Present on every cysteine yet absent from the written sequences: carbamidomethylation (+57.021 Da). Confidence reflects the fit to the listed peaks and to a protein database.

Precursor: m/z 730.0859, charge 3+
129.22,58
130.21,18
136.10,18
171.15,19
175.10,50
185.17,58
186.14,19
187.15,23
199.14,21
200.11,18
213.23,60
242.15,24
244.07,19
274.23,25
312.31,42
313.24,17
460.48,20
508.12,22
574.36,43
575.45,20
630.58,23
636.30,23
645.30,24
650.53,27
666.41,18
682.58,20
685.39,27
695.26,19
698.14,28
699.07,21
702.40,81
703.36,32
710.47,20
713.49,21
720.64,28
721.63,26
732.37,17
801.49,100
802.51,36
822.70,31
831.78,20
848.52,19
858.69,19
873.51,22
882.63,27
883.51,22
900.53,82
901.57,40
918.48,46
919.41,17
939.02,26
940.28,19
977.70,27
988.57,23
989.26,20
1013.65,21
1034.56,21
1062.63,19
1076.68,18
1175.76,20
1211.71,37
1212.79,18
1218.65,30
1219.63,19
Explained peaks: 175.10 is y1; 185.17 is a2; 213.23 is b2; 274.23 is y2; 312.31 is b3; 574.36 is y5; 575.45 is y5 13C; 685.39 is y6-NH3 or b13-H2O++; 702.40 is y6; 703.36 is y6 13C; 720.64 is b7; 801.49 is y7; 802.51 is y7 13C; 848.52 is b8; 873.51 is y16-H2O++; 882.63 is y16++ or y8-H2O; 900.53 is y8; 901.57 is y8 13C; 939.02 is y17++; 977.70 is b9; 988.57 is y18++; 1013.65 is y9; 1175.76 is b11; 1211.71 is y11; 1212.79 is y11 13C
Proposed sequence: IVVITHGKEPTIVVQNGEVR, 99%
PTMs: none; Elemental formula: C97H166N28O29; Bonds covered: 12 of 19; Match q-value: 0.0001; Source protein: Adenosine kinase (A0A913WQW0); Species: Exaiptasia diaphana; Residues the ladder does not order: I1-V2, I4-G7, P10-T11, N16-E18

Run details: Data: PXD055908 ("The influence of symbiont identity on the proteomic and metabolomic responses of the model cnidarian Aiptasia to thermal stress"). Material from Exaiptasia diaphana was analysed. The sample: material: host tissue fraction (symbionts removed). The protease used was trypsin. Acquisition details: instrument Orbitrap Fusion Lumos, fragmentation HCD. Fragment masses are of low resolution, good to about 0.5 m/z.